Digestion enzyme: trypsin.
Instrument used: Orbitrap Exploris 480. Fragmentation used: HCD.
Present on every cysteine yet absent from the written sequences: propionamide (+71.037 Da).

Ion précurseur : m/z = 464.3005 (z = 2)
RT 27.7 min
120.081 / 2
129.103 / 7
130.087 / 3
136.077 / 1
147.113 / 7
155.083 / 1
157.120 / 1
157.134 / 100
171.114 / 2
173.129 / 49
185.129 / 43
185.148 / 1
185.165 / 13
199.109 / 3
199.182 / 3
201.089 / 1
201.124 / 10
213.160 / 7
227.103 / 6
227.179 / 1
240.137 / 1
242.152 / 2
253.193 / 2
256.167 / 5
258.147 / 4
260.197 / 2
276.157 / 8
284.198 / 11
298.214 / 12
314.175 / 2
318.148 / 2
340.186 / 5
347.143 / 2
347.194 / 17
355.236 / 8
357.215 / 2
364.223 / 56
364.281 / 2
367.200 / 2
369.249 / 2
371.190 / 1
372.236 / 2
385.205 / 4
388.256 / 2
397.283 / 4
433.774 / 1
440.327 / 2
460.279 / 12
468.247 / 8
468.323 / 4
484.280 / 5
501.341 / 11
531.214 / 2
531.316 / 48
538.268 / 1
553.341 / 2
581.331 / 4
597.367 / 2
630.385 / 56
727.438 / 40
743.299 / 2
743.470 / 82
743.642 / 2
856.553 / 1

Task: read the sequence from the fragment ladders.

Precursor record: m/z 464.3005 | charge 2+ | neutral mass 926.586 Da.

Reading the y ions from the C-terminus, with water plus a proton (19.018) as the start:
y1 147.113: +128.095 = K
y2 276.157: +129.044 = E
y3 347.194: +71.037 = A
y4 460.279: +113.085 = L/I
y5 531.316: +71.037 = A
y6 630.385: +99.069 = V
y7 743.470: +113.085 = L/I
y8 856.553: +113.083 = L/I
Last y -> MH+ (whole peptide): 71.04 = A

b series (read from the N-terminus; start 1.007, a proton):
b2 185.129: +184.122 = a mass that would fit A + L/I
b3 298.214: +113.085 = L/I
b4 397.283: +99.069 = V
b5 468.323: +71.040 = A

Peptide matched to the spectrum: AILVALAEK, computed mass 926.580 Da. These steps cannot tell L from I.

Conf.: 0.99
Assigned peaks:
y1-H2O	129.103
y1-NH3	130.087
y1	147.113
a2	157.134
internal VA	171.114
b2	185.129
internal LV-CO	185.165
internal IL-CO	199.182
internal AE	201.089
internal LV	213.160
internal IL	227.179
internal ALA	256.167
y2-H2O	258.147
y2	276.157
internal LVA	284.198
b3	298.214
internal LAE	314.175
y3	347.194
internal VALA	355.236
y7 2+	372.236
b4	397.283
a5	440.327
y4	460.279
b5	468.323
y5	531.316
y6	630.385
y7	743.470
y8	856.553